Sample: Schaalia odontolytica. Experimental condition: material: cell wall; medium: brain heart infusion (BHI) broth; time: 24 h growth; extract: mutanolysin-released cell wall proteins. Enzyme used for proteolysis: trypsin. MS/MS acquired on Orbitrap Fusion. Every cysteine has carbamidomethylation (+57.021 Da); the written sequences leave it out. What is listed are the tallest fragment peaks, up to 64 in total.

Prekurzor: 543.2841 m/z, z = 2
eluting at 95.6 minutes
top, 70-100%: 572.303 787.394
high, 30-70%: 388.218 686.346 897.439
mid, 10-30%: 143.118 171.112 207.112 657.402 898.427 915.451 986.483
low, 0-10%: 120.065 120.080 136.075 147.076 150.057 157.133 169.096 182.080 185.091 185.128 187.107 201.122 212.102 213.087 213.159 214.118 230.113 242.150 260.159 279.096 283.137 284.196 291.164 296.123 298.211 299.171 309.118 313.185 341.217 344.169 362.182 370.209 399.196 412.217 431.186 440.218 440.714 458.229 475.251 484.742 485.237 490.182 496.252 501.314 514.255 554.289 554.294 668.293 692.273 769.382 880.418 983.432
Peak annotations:
143.118 → a2
171.112 → b2
185.091 → int PS
212.102 → int NP
230.113 → int QT
291.164 → y3
299.171 → b3
370.209 → y4-H2O
388.218 → y4
458.229 → y9++
475.251 → y5
484.742 → y10-H2O++
485.237 → y10-NH3++
496.252 → b5-H2O
514.255 → b5
554.294 → y6-H2O
572.303 → y6
686.346 → y7
769.382 → y8-H2O
787.394 → y8
897.439 → y9-H2O
898.427 → y9-NH3
915.451 → y9
986.483 → y10
Candidate sequences:
* VAQTNPSPGSK (prob. 0.99)
Modified residues: none
Calculated mass: 1084.5513 Da
Error: +2.2 ppm
Bond coverage: 8 of 10
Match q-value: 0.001
Residues whose order the peaks leave open: G9-K11